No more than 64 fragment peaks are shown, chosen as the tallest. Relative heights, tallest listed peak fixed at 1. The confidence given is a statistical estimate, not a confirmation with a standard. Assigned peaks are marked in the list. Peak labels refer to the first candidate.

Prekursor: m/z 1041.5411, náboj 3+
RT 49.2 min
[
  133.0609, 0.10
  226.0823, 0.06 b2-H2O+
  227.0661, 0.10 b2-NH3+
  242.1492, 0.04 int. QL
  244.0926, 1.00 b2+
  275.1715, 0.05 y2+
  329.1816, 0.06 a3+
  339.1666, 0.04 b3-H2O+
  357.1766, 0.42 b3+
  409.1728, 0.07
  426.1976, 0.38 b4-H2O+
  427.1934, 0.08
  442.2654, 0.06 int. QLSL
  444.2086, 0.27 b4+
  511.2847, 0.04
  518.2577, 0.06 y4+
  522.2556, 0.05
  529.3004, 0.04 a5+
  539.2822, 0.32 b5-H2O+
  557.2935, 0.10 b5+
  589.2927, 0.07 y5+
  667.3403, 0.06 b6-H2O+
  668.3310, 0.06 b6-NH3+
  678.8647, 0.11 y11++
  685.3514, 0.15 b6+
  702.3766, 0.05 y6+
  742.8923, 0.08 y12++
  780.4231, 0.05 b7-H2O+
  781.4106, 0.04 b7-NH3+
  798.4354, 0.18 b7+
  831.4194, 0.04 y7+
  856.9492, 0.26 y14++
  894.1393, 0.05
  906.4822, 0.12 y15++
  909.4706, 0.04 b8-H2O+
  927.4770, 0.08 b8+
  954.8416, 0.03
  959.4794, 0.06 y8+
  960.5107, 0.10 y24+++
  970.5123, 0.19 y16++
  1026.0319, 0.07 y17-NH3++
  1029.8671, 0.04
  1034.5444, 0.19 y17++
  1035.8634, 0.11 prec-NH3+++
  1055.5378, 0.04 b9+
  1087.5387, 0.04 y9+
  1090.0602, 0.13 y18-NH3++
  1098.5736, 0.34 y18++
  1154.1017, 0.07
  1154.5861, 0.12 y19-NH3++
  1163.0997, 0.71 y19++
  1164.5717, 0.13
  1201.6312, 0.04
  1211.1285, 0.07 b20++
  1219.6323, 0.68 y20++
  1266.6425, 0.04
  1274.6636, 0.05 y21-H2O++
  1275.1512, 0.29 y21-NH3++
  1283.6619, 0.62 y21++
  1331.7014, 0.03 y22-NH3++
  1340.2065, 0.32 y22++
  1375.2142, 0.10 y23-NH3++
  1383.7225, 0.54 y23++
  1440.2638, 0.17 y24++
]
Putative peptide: DQLSLQLEQQQVDLQRLQQELANEQK
Confidence: very strong, 99%
Modifications: none | Molecular formula: C131H220N40O48 | Theoretical neutral mass: 3121.6004 Da | Error: +0.4 ppm | Intensity explained: 93% | Bonds covered: 20 of 25 | Stretches of unproven order: D1-Q2, D13-L14, R16-L17, N23-E24, Q25-K26

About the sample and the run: Which fragmentation method? HCD. The peptides are synthetic standards.